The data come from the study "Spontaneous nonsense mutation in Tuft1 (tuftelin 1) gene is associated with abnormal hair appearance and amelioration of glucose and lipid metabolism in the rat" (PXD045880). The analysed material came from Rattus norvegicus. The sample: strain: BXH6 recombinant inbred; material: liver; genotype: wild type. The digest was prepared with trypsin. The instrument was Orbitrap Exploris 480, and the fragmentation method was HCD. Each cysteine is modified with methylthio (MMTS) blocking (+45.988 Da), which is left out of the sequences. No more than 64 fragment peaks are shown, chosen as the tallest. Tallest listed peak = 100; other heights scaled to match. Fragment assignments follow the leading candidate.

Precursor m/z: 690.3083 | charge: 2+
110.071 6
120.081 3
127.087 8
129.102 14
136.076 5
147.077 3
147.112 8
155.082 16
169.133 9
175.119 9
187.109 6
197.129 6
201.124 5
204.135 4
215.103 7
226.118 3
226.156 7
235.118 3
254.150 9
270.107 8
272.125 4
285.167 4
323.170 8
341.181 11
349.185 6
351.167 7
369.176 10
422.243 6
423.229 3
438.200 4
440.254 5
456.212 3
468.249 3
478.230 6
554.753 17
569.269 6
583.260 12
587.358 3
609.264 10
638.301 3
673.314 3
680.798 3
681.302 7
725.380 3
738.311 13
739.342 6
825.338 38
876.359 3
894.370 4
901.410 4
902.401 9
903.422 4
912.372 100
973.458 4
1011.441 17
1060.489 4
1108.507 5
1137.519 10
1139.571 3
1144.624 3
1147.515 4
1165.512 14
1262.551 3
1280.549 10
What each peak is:
mz,ion
175.119,y1 +R
349.185,y3 +SS
478.230,y4 +E
609.264,y5 +M
738.311,y6 +E
825.338,y7 +S
912.372,y8 +S
1011.441,y9 +V
1108.507,y10 +P
554.753,y10^2
1165.512,y11 +G
583.260,y11^2
1280.549,y12 +D
215.103,b2 +VD
272.125,b3 +G
369.176,b4 +P
468.249,b5 +V
902.401,b9
894.370,y8-18
1147.515,y11-18
1262.551,y12-18
351.167,b4-18
187.109,a2
341.181,a4
440.254,a5
681.302,prec-18^2
127.087,int. GP-28
155.082,int. GP
169.133,int. PV-28
197.129,int. PV
254.150,int. GPV
270.107,int. DGP
Assignment: VDGPVSSEMESSR, 0.99
PTMs: none
Formula: C54H90N16O24S
Matched intensity: 72%
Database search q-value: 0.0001
Observed mass: 1378.602 Da